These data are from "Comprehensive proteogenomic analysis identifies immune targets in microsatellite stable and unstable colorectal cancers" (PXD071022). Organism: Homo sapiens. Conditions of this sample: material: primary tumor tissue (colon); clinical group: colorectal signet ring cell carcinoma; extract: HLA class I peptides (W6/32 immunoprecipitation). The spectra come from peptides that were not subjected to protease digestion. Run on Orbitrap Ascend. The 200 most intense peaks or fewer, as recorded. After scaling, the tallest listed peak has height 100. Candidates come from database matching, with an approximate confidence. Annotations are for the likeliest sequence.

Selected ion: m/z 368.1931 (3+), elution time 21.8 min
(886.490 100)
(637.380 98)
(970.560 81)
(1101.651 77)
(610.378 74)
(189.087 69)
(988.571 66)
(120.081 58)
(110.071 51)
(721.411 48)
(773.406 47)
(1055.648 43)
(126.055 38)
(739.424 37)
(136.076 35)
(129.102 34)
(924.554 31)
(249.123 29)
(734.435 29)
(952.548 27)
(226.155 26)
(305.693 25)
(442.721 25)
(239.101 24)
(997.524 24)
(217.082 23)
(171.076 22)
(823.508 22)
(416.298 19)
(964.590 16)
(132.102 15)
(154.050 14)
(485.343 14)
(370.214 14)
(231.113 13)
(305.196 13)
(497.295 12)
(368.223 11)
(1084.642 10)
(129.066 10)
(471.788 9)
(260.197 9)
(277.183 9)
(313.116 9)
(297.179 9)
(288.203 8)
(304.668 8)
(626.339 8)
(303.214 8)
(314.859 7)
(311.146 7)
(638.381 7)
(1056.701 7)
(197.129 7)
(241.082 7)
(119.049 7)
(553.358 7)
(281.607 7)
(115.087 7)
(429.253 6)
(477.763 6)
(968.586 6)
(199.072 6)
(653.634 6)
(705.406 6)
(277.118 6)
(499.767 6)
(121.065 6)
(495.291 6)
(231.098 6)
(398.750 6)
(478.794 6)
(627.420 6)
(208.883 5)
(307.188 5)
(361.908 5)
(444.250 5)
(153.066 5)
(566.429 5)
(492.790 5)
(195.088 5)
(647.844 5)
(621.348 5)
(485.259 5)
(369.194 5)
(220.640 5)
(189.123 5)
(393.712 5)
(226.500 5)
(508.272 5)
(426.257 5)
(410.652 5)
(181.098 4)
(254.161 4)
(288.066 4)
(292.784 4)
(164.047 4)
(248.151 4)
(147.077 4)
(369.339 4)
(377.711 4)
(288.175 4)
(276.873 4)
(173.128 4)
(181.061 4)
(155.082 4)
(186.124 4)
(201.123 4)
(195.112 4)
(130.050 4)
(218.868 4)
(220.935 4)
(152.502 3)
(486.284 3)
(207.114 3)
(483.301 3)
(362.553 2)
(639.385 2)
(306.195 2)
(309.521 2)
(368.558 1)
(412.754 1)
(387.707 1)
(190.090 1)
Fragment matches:
886.490 y7
610.378 y5
189.087 a2
120.081 immonium F
110.071 immonium H
721.411 y6-H2O
739.424 y6
305.693 y5(2+)
997.524 y8-H2O
217.082 b2
416.298 y3
132.102 y1
370.214 y6(2+)
277.183 y4(2+)
297.179 y5-NH3(2+)
288.203 y2
553.358 y4
199.072 b2-H2O
508.272 y8(2+)
306.195 y5(2+)+i
190.090 a2+i
Suggested sequence: SEFEGHKRI - 99%
Theoretical neutral mass: 1101.5567 Da | Precursor error: +0.7 ppm | Bonds covered: 8 of 8 | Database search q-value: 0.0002 | Source protein: Microtubule organization protein AKNA (AKNA, Q7Z591) | Location: 1024-1032 | Organism: Homo sapiens | Order not shown by the fragments: none